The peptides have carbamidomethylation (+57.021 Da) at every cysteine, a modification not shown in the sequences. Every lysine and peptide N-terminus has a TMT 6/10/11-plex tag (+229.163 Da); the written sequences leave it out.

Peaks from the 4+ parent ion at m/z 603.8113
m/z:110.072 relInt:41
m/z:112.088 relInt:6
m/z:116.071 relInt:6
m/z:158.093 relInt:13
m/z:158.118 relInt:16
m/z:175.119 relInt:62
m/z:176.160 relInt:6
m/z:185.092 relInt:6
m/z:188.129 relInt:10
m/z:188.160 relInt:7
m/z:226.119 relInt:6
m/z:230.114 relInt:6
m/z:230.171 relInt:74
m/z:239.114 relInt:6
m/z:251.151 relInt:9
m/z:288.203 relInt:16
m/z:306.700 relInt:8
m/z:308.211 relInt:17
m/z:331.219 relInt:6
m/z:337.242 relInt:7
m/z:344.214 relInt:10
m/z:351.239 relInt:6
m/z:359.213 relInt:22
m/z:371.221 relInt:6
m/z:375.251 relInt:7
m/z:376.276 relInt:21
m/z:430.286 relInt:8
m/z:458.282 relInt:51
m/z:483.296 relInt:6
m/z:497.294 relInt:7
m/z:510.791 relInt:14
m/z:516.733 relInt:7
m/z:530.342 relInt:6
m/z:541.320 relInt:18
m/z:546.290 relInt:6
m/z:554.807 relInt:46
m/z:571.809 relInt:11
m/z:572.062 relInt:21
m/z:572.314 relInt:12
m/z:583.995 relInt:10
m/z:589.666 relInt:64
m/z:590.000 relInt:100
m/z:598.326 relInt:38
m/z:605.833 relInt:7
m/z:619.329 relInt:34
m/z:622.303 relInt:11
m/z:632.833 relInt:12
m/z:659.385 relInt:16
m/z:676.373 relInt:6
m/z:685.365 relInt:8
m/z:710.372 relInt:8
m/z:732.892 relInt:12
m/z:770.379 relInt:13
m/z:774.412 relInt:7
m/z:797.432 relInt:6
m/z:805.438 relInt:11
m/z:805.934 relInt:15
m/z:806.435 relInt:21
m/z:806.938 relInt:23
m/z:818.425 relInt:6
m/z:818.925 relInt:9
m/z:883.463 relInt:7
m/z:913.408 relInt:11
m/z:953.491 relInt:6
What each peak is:
y1 +R	175.119
y2 +I	288.203
y4 +EQ[+0.9840]	546.290
y6 +SH	770.379
y7 +I	883.463
b1 +E	359.213
b2 +V	458.282
b5 +M[+15.9949]VT	805.438
y1-17	158.093
b3-64	541.320
a1	331.219
a2	430.286
immonium H	110.072
immonium R-17	112.088
cleaved tag	230.171
Rank 1: EVM[+15.9949]VTTQEQTHISHEQ[+0.9840]IR
Posterior probability: 55%
Alternatives: anything else 45%
Precursor neutral mass: 2411.216 Da

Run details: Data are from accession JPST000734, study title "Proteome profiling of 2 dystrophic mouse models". The origin of the sample is Mus musculus. Conditions of this sample: strain: C57BL/6 background; material: tibialis anterior muscle; health: mixed: healthy and Duchenne muscular dystrophy models; time: 80 weeks of age; multiplexed genotypes: wild type, mdx, mdx52 (3 mice each); fraction: IEF fraction 66. Digestion: trypsin. The measurements used Q Exactive as the mass spectrometer and HCD for fragmentation.